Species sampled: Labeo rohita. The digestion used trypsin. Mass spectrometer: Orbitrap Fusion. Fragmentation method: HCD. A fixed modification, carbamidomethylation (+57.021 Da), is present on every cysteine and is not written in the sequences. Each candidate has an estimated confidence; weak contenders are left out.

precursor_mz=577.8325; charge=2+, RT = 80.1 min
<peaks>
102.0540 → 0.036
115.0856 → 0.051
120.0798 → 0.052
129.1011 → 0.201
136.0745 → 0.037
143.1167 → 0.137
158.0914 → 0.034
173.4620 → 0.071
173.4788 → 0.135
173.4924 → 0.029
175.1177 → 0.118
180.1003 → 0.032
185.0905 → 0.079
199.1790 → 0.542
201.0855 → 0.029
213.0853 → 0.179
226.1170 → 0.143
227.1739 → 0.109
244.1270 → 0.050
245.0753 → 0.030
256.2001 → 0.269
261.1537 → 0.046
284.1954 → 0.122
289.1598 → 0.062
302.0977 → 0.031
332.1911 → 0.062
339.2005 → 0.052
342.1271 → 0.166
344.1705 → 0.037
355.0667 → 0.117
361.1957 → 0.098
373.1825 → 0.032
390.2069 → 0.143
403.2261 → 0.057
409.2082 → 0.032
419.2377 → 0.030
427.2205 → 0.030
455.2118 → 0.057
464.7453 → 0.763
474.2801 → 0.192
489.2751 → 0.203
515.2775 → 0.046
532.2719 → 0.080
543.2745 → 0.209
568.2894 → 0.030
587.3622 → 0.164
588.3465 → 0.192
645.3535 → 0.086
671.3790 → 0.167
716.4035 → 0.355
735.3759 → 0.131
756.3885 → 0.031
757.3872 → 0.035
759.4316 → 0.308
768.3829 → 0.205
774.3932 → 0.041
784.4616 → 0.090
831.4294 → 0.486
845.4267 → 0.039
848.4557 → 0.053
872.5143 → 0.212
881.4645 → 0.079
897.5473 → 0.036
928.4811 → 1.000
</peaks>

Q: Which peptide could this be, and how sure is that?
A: {"LIPDEILWR": "secure, 99%"}

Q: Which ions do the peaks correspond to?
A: 175.1177 y1 | 361.1957 y2 | 474.2801 y3 | 587.3622 y4 | 716.4035 y5 | 831.4294 y6 | 928.4811 y7 | 464.7453 y7²⁺ | 227.1739 b2 | 568.2894 b5 | 158.0914 y1-NH3 | 344.1705 y2-NH3 | 199.1790 a2 | 185.0905 int. PD-CO | 213.0853 int. PD | 245.0753 int. DE | 342.1271 int. PDE | 455.2118 int. IPDE | 102.0540 imm. E
Probably co-isolated: KDEGIPQILM[+15.9949]VVTGGR (3+), giving 244.1270 b2 | 289.1598 y3 | 390.2069 y4 | 489.2751 y5 | 543.2745 b5 | 588.3465 y6 | 735.3759 y7 | 768.3829 b7 | 848.4557 y8 | 881.4645 b8